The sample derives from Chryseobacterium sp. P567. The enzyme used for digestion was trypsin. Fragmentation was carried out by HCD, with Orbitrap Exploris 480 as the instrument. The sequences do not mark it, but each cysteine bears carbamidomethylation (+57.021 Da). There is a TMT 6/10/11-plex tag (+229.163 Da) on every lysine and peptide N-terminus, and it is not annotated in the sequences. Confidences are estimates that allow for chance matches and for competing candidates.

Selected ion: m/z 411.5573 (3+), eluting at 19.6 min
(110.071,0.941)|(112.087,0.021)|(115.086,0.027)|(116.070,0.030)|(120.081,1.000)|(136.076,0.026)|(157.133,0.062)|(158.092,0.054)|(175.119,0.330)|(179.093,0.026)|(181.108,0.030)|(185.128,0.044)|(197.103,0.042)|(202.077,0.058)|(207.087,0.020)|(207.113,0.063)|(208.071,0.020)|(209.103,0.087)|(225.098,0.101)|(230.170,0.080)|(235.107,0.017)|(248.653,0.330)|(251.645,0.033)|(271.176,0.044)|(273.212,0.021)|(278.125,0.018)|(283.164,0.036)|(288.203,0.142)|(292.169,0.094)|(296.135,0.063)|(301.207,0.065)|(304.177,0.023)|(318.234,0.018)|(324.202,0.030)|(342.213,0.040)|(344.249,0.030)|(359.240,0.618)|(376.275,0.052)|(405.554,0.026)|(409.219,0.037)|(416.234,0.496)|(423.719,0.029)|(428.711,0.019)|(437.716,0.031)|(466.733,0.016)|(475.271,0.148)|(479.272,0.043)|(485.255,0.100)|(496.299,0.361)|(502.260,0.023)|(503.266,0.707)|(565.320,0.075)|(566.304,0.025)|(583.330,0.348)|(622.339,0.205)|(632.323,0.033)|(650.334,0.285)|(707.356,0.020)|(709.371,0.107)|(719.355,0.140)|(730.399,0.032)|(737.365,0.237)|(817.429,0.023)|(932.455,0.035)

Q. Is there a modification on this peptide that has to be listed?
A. Nope.

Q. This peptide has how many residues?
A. Its length is 9 residues.

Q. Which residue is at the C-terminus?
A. R, that is, arginine.

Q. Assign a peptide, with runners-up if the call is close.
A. ADSFSHALR 0.99

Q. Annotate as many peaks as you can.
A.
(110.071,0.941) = imm H|(112.087,0.021) = imm R-NH3|(115.086,0.027) = unknown|(116.070,0.030) = unknown|(120.081,1.000) = imm F|(136.076,0.026) = unknown|(157.133,0.062) = AL-CO internal|(158.092,0.054) = y1-NH3|(175.119,0.330) = y1|(179.093,0.026) = unknown|(181.108,0.030) = HA-CO internal|(185.128,0.044) = AL internal|(197.103,0.042) = SH-CO internal|(202.077,0.058) = unknown|(207.087,0.020) = SH-H2O internal|(207.113,0.063) = SF-CO internal|(208.071,0.020) = unknown|(209.103,0.087) = HA internal|(225.098,0.101) = SH internal|(230.170,0.080) = tag ion|(235.107,0.017) = SF internal|(248.653,0.330) = y4++|(251.645,0.033) = unknown|(271.176,0.044) = y2-NH3|(273.212,0.021) = a1|(278.125,0.018) = SHA-H2O internal|(283.164,0.036) = y5-H2O++|(288.203,0.142) = y2|(292.169,0.094) = y5++|(296.135,0.063) = SHA internal|(301.207,0.065) = b1|(304.177,0.023) = unknown|(318.234,0.018) = unknown|(324.202,0.030) = unknown|(342.213,0.040) = y3-NH3|(344.249,0.030) = unknown|(359.240,0.618) = y3|(376.275,0.052) = unknown|(405.554,0.026) = precursor-H2O+++|(409.219,0.037) = y7++|(416.234,0.496) = b2|(423.719,0.029) = unknown|(428.711,0.019) = b6-H2O++|(437.716,0.031) = b6++|(466.733,0.016) = y8++|(475.271,0.148) = a3|(479.272,0.043) = y4-NH3|(485.255,0.100) = b3-H2O|(496.299,0.361) = y4|(502.260,0.023) = unknown|(503.266,0.707) = b3|(565.320,0.075) = y5-H2O|(566.304,0.025) = y5-NH3|(583.330,0.348) = y5|(622.339,0.205) = a4|(632.323,0.033) = b4-H2O|(650.334,0.285) = b4|(707.356,0.020) = unknown|(709.371,0.107) = a5|(719.355,0.140) = b5-H2O|(730.399,0.032) = y6|(737.365,0.237) = b5|(817.429,0.023) = y7|(932.455,0.035) = y8

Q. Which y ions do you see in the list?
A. y1, y2, y3, y4, y5, y6, y7 and y8.